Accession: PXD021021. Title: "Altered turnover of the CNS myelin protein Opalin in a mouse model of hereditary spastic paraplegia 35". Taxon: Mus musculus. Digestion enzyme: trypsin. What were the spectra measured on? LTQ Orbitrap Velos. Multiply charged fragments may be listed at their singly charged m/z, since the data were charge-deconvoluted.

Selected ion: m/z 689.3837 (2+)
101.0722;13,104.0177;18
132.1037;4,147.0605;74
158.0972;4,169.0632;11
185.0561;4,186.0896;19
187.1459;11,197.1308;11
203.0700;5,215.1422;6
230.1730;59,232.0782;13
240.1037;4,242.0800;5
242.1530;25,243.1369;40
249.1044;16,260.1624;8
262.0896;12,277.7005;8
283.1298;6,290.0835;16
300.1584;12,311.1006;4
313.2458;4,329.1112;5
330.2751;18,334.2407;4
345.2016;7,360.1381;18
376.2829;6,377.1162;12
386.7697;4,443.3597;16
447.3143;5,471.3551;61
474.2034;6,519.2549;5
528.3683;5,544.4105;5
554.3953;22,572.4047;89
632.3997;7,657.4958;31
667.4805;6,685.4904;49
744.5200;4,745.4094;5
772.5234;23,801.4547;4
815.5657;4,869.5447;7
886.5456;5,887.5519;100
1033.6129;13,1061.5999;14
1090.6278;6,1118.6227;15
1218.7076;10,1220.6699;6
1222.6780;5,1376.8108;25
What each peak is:
immonium Q 101.0722
y1 132.1037
int. SD-H2O 185.0561
int. GQ 186.0896
int. IT-CO 187.1459
int. IT-H2O 197.1308
int. SD 203.0700
int. IT 215.1422
intact tag 230.1730
int. C(+71.04)G 232.0782
y2-H2O 242.1530
y2-NH3 243.1369
y2 260.1624
int. DC(+71.04)-CO 262.0896
int. DC(+71.04) 290.0835
y3-NH3 300.1584
a1 330.2751
int. C(+71.04)GQ 360.1381
int. SDC(+71.04) 377.1162
b5^2 386.7697
a2 443.3597
b2 471.3551
y4-NH3 474.2034
a3 544.4105
b3-H2O 554.3953
b3 572.4047
a4 657.4958
b4-H2O 667.4805
b4 685.4904
b5 772.5234
b6-H2O 869.5447
b6 887.5519
b7 1061.5999
a8 1090.6278
b8 1118.6227
Proposed peptide: K(+229.16)ITISDC(+71.04)GQL
Match probability: 98%
Alternative assignments: nothing close
Intensity explained: 73% | Backbone bonds with an ion: 8 of 9 | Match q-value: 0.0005 | From protein: Peptidyl-prolyl cis-trans isomerase A (Ppia, P17742) | Residues: 155-164 | Taxon: Mus musculus | Stretches of unproven order: K1-I2